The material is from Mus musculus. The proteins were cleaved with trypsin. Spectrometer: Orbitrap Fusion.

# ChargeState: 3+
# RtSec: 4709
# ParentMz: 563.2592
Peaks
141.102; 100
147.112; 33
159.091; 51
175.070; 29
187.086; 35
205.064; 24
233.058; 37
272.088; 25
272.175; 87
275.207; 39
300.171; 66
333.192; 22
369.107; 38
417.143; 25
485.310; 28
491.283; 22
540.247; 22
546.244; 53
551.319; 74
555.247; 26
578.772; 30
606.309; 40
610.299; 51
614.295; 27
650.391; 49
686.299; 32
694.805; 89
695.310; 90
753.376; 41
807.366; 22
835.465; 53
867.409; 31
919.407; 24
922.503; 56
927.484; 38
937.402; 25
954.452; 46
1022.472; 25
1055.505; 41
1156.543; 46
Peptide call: LWC[Carboxymethyl]ATTSNFDTDKK (confidence 99%)
Chemical formula: C73H110N18O26S
Error: -0.1 ppm
Share of listed intensity explained: 52%
Bonds covered: 11 of 13
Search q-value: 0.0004
Protein's organism: Mus musculus
Observed mass: 1686.756 Da
Stretches of unproven order: L1-W2, T11-D12
Fragment matches: {"695.310": "y12^2 13C", "694.805": "y12^2", "272.175": "a2", "300.171": "b2", "159.091": "immonium W", "1156.543": "y10", "954.452": "y8", "753.376": "y6", "1055.505": "y9", "606.309": "y5", "275.207": "y2", "233.058": "int C[Carboxymethyl]A", "147.112": "y1", "686.299": "y12-17^2", "867.409": "y7", "578.772": "y10^2", "614.295": "y11^2", "205.064": "int C[Carboxymethyl]A-28", "491.283": "y4"}